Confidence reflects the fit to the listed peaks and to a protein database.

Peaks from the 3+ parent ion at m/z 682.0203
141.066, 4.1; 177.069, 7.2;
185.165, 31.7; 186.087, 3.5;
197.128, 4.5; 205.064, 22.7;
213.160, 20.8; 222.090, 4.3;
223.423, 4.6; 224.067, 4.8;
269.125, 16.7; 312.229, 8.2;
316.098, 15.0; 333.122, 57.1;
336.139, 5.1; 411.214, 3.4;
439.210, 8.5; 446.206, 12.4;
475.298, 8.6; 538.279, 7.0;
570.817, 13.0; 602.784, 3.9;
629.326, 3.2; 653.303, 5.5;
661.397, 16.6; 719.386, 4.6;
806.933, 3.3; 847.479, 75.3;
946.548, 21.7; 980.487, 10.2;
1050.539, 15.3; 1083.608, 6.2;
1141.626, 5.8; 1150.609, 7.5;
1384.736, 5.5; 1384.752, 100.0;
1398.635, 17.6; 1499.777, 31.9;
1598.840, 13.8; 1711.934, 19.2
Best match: M(+15.99)GQLVDPFGHVWSVATRK (prob. 0.99)
Modified residues: oxidation on M1
Matched intensity: 81%
Bond coverage: 11 of 17
Source protein: Putative glyoxalase/bleomycin resistance protein/dioxygenase (NVIE_025150, A0A060HJQ9)
Protein positions: 123-140
Protein's organism: Nitrososphaera viennensis
Labelled peaks:
* 475.298 = y4
* 661.397 = y6
* 847.479 = y7
* 946.548 = y8
* 1083.608 = y9
* 570.817 = y10++
* 1384.752 = y12
* 1499.777 = y13
* 1598.840 = y14
* 1711.934 = y15
* 205.064 = b2
* 333.122 = b3
* 446.206 = b4
* 141.066 = b2-CH4SO
* 269.125 = b3-CH4SO
* 316.098 = b3-NH3
* 177.069 = a2
* 185.165 = internal-LV-CO
* 186.087 = internal-GQ
* 213.160 = internal-LV
* 439.210 = internal-PFGH
* 538.279 = internal-PFGHV

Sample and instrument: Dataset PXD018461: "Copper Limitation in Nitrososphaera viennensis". organism=Nitrososphaera viennensis EN76. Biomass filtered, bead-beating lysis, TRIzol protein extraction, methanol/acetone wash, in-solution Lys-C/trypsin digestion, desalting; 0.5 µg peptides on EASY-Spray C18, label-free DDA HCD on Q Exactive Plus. Sample conditions: strain: EN76; material: cells; treatment: copper limitation (TETA chelator); time: 13 days; extract: TRIzol protein extract. Protein cleavage by trypsin. Instrument used: Q Exactive Plus. Fragment m/z values are singly charged equivalents where a charge could be assigned, and as recorded otherwise.